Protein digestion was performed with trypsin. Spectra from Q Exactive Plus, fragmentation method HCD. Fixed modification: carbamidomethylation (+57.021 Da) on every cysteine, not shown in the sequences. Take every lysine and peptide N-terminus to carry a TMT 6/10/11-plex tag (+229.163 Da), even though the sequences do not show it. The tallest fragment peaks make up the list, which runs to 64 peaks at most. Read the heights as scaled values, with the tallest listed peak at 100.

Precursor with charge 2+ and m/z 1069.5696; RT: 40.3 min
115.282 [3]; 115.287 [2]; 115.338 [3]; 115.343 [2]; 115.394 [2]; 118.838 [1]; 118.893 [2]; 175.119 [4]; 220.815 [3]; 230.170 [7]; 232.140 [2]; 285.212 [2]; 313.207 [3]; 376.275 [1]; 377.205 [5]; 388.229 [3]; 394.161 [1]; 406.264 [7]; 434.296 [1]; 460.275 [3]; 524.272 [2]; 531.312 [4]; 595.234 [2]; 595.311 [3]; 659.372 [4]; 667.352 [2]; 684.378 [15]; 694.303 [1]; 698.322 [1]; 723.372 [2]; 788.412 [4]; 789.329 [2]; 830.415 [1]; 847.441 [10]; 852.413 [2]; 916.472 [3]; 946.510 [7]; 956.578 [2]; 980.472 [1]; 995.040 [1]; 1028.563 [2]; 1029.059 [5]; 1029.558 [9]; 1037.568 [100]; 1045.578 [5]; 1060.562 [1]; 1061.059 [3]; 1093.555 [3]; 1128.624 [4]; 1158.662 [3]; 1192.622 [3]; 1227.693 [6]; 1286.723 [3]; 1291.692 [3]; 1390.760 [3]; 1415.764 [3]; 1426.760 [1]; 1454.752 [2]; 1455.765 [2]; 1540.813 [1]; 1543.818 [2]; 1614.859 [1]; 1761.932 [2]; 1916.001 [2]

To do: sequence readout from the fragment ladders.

The precursor appears at m/z 1069.5696 with charge 2+; its neutral mass is 2137.125 Da.

y-ion series, C-terminus onward, starting at 19.018 (water plus a proton):
y1 175.119: +156.101 = R
y2 232.140: +57.021 = G
y ion 388.229: +156.089 = tentatively R, or G + V, order unknown
y ion 684.378: +296.149 = an unread stretch
y ion 847.441: +163.063 = Y
y ion 946.510: +99.069 = V
y ion 1045.578: +99.068 = V
y ion 1158.662: +113.084 = L/I
y ion 1286.723: +128.061 = Q
y ion 1415.764: +129.041 = E
y ion 1543.818: +128.054 = Q
y ion 1614.859: +71.041 = A
y ion 1761.932: +147.073 = F
Last y ion to whole peptide (MH+): 376.20 = M(+15.99) with the terminal +229.16

Reading the b ions from the N-terminus, with a proton (1.007) as the start:
b1 377.205: +376.198 = M(+15.99) with the terminal +229.16
b2 524.272: +147.067 = F
b3 595.311: +71.039 = A
b4 723.372: +128.061 = Q
b5 852.413: +129.041 = E
b6 980.472: +128.059 = Q
b7 1093.555: +113.083 = L/I
b8 1192.622: +99.067 = V
b9 1291.692: +99.070 = V
b10 1454.752: +163.060 = Y

Partial sequence: M[Oxidation]FAQEQLVVY{296.149}{156.089}GR. Mass does not tell L from I, so L stands for either.

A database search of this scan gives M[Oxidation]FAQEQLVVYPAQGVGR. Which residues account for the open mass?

296.149 Da is PAQ, whose residues add up to 296.148.
156.089 Da is GV, whose residues add up to 156.090.
Whole peptide: calculated 2137.119 Da, measured 2137.125.

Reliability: 0.99
Peak identities:
parent-CH4SO²⁺	1037.568
y7	684.378
y8	847.441
b7-CH4SO	1029.558
intact tag	230.170
y9	946.510
b9-CH4SO	1227.693
b1	377.205
y10	1045.578
b8-CH4SO	1128.624
b5-CH4SO	788.412
b3-CH4SO	531.312
b4-CH4SO	659.372
y1	175.119
y12	1286.723
y11	1158.662
parent-NH3²⁺	1061.059
b2-CH4SO	460.275
b6-CH4SO	916.472
y13	1415.764
b8	1192.622
b9	1291.692
b3	595.311
y4	388.229
b10-CH4SO	1390.760
b7	1093.555
y2	232.140
b4	723.372
y14	1543.818
b2	524.272
y16	1761.932
y7-NH3	667.352
b10 isotope	1455.765
b10	1454.752
b5	852.413
b6	980.472
y15	1614.859
parent-H2O²⁺	1060.562
y8-NH3	830.415
a10	1426.760